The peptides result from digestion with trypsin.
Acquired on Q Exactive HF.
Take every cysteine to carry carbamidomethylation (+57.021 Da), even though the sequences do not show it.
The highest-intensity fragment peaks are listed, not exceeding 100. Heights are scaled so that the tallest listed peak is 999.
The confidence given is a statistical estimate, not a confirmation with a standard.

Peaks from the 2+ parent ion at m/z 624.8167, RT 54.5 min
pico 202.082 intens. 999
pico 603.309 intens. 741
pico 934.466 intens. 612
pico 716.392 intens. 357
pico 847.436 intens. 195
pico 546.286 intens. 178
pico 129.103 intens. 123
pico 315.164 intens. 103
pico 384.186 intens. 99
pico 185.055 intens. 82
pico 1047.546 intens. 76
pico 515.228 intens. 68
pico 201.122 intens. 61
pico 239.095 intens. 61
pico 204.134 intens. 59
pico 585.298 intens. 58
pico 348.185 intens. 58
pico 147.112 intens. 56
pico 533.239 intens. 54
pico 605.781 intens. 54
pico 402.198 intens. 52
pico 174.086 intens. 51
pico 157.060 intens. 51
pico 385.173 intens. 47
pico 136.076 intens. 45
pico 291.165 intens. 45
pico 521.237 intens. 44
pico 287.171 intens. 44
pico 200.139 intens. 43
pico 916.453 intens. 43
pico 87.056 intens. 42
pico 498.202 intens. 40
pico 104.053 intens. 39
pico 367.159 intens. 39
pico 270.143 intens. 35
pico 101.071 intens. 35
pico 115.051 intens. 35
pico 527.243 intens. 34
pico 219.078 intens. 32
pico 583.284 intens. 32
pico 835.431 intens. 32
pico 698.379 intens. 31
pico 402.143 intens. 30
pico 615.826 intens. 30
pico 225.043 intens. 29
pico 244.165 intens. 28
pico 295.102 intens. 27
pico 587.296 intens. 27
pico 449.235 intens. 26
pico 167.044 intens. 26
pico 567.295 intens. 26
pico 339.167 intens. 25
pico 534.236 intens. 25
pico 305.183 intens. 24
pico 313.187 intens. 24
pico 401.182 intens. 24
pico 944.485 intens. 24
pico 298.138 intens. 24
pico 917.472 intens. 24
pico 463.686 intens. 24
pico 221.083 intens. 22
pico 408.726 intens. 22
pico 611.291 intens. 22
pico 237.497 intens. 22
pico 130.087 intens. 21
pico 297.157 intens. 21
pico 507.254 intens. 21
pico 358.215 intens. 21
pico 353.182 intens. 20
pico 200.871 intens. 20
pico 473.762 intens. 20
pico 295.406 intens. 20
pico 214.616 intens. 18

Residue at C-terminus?
That is lysine (K).

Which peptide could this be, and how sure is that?
SNISMIGPTGSGK, near certain, 99%

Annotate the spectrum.
147.112 y1+; 204.134 y2+; 291.165 y3+; 348.185 y4+; 449.235 y5+; 546.286 y6+; 603.309 y7+; 716.392 y8+; 847.436 y9+; 934.466 y10+; 1047.546 y11+; 202.082 b2+; 315.164 b3+; 402.198 b4+; 533.239 b5+; 129.103 y1-H2O+; 130.087 y1-NH3+; 585.298 y7-H2O+; 698.379 y8-H2O+; 916.453 y10-H2O+; 185.055 b2-NH3+; 297.157 b3-H2O+; 298.138 b3-NH3+; 384.186 b4-H2O+; 385.173 b4-NH3+; 515.228 b5-H2O+; 174.086 a2+; 287.171 a3+; 201.122 internal IS; 219.078 internal SM; 87.056 immonium N; 104.053 immonium M

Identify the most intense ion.
The peak at m/z 202.082 comes from b2+, that is, the first 2 residues (SN), charge 1+.

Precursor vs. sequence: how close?
That is an error of +0.7 ppm, since the calculated m/z is 624.8163.

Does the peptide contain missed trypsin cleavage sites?
No missed cleavages.

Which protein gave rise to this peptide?
ATP-dependent Clp protease ATP-binding subunit ClpX (clpX, A0ABM5LZN5), residues 110 to 122.